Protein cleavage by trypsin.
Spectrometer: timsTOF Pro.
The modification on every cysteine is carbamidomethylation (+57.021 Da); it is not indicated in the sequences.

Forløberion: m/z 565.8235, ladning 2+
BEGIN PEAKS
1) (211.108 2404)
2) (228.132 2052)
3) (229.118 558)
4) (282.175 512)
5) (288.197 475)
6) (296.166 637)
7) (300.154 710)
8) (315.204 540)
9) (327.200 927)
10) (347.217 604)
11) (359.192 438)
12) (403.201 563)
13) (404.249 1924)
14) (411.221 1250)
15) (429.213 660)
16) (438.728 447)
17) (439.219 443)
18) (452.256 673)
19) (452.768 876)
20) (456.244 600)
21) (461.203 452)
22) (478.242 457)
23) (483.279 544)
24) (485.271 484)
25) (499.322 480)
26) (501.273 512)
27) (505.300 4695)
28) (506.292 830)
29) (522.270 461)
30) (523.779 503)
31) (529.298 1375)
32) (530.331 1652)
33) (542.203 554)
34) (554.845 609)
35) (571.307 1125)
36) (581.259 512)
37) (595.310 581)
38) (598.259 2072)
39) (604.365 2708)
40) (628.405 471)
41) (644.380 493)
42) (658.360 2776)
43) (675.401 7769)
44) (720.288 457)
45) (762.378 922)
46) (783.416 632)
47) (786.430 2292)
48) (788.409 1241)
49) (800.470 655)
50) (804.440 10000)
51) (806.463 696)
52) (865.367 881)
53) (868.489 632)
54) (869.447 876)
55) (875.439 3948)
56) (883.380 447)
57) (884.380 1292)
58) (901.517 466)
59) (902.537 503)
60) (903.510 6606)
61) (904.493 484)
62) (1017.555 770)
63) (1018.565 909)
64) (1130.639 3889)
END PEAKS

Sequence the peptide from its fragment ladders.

Charge 2+ and m/z 565.8235 put the neutral mass of the precursor at 1129.632 Da.

Take water plus a proton (19.018) as the start and read the y series from the C-terminus:
y? 404.249: +385.231 = a gap of unknown composition
y? 505.300: +101.051 = T
y? 604.365: +99.065 = V
y? 675.401: +71.036 = A
y? 804.440: +129.039 = E
y? 903.510: +99.070 = V
y? 1017.555: +114.045 = N
MH+ minus the last y ion: 113.08 = L/I

From the N-terminus, the b series, with one proton (1.007) as its origin:
b2 228.132: +227.125 = possibly A + R, or L/I + N, or Q + V
b3 327.200: +99.068 = V
b4 456.244: +129.044 = E

The steps fix LNVEAVT{385.231}, where a mass stands for residues that they leave open. Each L may be isoleucine.

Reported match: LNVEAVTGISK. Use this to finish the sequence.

385.231: GISK, 385.233 by calculation
Peptide mass: 1129.634 Da (calculated).

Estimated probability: 99%
What each peak is: 404.249 = y4, 505.300 = y5 +T, 604.365 = y6 +V, 675.401 = y7 +A, 804.440 = y8 +E, 903.510 = y9 +V, 452.256 = y9(2+), 1017.555 = y10 +N, 228.132 = b2 +LN, 327.200 = b3 +V, 456.244 = b4 +E, 786.430 = y8-H2O, 211.108 = b2-NH3, 439.219 = b4-NH3, 1130.639 = precursor, 229.118 = internal VE, 300.154 = internal VEA, 359.192 = internal TGIS, 1018.565 = y10 M+1